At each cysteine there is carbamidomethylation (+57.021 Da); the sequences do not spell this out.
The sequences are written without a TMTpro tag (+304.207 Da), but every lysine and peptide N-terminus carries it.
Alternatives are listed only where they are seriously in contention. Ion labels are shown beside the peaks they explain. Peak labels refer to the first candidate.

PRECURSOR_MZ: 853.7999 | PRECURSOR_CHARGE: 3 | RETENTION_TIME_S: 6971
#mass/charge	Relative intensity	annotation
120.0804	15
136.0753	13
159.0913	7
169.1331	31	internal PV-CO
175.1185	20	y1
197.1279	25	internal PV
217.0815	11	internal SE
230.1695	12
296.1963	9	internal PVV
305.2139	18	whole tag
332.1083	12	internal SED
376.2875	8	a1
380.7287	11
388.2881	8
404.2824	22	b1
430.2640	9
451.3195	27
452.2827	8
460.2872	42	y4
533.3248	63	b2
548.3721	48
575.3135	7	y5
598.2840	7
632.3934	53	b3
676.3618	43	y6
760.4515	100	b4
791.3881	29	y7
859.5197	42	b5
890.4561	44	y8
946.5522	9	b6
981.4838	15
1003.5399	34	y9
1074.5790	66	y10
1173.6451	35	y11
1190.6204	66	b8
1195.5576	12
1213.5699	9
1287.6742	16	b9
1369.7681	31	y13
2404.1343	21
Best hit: VEVQVSEDPVVALVDTDATLR
Conf.: 99%
Modifications: only the fixed ones | Molecular formula: C105[13C]7H188N26[15N]2O39 | Precursor mass error: +0.6 ppm | Backbone bonds with an ion: 17 of 20 | Specificity: one end was not made by the enzyme

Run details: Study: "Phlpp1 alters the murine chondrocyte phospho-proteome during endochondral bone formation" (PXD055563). This sample is of Mus musculus origin. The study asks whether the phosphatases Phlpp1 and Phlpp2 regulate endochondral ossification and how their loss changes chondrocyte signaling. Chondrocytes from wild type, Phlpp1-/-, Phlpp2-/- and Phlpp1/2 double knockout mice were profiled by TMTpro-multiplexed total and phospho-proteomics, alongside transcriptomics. Protease: trypsin. The instrument in this experiment was Orbitrap Fusion Lumos.